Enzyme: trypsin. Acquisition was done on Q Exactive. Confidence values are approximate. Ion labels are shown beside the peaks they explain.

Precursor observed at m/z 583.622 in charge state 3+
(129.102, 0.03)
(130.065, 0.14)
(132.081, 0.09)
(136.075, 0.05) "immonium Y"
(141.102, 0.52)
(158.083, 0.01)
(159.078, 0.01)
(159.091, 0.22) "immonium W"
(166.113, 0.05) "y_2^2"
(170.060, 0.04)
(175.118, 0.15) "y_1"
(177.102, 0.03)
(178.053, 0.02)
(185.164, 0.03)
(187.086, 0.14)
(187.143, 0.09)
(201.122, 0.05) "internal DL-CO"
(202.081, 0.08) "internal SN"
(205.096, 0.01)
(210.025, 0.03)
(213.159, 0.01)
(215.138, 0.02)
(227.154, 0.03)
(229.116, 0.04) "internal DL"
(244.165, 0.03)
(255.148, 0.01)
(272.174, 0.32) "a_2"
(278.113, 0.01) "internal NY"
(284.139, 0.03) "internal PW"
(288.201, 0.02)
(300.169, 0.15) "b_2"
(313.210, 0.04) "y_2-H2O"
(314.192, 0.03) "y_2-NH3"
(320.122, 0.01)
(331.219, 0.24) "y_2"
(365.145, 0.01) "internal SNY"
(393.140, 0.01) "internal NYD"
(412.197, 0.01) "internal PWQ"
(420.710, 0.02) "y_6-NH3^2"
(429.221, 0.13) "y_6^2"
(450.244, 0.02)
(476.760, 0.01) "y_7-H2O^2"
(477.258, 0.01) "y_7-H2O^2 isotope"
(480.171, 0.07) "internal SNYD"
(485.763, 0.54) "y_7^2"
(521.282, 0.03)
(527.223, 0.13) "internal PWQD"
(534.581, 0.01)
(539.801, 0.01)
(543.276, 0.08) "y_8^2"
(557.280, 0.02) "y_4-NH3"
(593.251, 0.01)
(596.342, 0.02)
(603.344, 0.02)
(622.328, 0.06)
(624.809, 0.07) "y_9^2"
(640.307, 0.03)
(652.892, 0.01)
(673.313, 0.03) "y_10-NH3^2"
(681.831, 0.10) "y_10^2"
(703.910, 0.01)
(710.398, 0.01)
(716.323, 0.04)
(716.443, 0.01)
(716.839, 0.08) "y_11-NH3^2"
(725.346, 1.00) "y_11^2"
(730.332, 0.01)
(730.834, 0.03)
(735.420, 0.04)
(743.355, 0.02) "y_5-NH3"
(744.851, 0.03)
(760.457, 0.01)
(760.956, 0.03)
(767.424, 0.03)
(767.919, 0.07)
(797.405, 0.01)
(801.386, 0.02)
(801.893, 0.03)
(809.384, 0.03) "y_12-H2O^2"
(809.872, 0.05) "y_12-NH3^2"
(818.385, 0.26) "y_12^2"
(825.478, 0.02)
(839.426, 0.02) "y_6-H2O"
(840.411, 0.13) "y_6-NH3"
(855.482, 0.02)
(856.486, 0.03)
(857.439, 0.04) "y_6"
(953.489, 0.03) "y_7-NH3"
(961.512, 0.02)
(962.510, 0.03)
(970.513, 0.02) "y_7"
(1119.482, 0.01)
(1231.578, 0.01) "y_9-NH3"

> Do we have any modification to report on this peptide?
No, nothing to report.

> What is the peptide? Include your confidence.
LWSNYDLPWQDRR (0.99)

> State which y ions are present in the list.
y1, y2, y6, y7, y8, y9, y10, y11 and y12.